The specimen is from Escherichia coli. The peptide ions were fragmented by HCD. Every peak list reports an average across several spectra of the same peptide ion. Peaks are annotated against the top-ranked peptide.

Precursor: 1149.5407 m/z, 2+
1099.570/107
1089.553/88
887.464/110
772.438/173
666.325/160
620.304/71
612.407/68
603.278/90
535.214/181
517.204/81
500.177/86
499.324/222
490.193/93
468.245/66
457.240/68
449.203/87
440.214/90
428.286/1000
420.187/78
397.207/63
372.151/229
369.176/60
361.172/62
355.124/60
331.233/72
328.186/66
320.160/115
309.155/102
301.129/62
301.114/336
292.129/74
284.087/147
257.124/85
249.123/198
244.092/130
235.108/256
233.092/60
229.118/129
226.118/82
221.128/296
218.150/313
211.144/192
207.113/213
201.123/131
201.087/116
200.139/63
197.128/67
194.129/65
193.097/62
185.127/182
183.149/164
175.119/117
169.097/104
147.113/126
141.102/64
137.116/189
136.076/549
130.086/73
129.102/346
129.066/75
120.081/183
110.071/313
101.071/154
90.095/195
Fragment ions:
y(1)	147.113
y(2)	218.150
y(3)	331.233
y(4)	428.286
y(5)	499.324
y(6)	612.407
y(7)	772.438
y(8)	887.464
y(10)	1089.553
b(2)	235.108
b(3)	292.129
b(4)	420.187
b(5)	535.214
y(1)-H2O	129.102
y(1)-NH3	130.086
y(2)-H2O	200.139
y(2)-NH3	201.123
b(5)-H2O	517.204
a(2)	207.113
int(AGQ)	257.124
int(GQD)	301.114
int(DIV)	328.186
int(AGQD)	372.151
int(TN(+0.98)C(+57.02)L)	490.193
Imm-Q	101.071
Imm-Y	136.076
Call: YAGQDIVSNASCTTN(+0.98)C(+57.02)LAPLAK
Probability correct: 98%
From protein: Glyceraldehyde-3-phosphate dehydrogenase A (gapA, P0A9B2) | Protein's organism: Escherichia coli | Order taken from the database: Y1-A2, I6-C12